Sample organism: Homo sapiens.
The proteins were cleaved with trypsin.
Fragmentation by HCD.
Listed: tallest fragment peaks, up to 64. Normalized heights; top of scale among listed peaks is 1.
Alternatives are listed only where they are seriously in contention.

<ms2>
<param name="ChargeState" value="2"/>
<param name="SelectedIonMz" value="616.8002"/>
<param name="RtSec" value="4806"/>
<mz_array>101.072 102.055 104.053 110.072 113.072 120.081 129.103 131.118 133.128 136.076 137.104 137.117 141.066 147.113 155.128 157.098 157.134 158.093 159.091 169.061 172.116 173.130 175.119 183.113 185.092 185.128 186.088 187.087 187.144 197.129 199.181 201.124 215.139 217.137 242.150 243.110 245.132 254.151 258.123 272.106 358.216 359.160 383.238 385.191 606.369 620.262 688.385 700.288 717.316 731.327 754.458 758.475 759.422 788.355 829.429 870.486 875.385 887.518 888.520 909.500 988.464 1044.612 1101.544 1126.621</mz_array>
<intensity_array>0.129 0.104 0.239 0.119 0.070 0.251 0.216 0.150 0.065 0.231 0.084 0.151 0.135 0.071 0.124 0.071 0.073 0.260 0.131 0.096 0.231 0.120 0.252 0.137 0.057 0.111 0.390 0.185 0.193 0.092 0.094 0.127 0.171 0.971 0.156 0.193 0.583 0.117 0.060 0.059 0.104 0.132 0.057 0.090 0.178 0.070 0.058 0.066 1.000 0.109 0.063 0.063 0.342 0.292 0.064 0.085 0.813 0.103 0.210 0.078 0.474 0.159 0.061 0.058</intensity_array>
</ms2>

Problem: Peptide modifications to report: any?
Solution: No modification to report.

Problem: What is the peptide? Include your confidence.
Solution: MLLSAPSENDR
Reliability: 0.99
Other contenders: none in contention

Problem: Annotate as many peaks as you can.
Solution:
- imm E, 102.06
- imm M, 104.05
- PS-CO internal, 157.10
- y1-NH3, 158.09
- LS-CO internal, 173.13
- y1, 175.12
- LS-H2O internal, 183.11
- PS internal, 185.09
- LS internal, 201.12
- a2, 217.14
- b2, 245.13
- b3, 358.22
- y6++, 359.16
- y5, 620.26
- y6-NH3, 700.29
- y6, 717.32
- y7, 788.36
- y8, 875.39
- y9, 988.46
- y10, 1101.54

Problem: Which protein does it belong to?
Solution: Biorientation of chromosomes in cell division protein 1-like 1 (BOD1L1, Q8NFC6), residues 1241 to 1251.

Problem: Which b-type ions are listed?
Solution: b2 and b3.

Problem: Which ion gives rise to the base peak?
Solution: The signal at m/z 717.316 is annotated y6: the last 6 residues (PSENDR), charge 1+.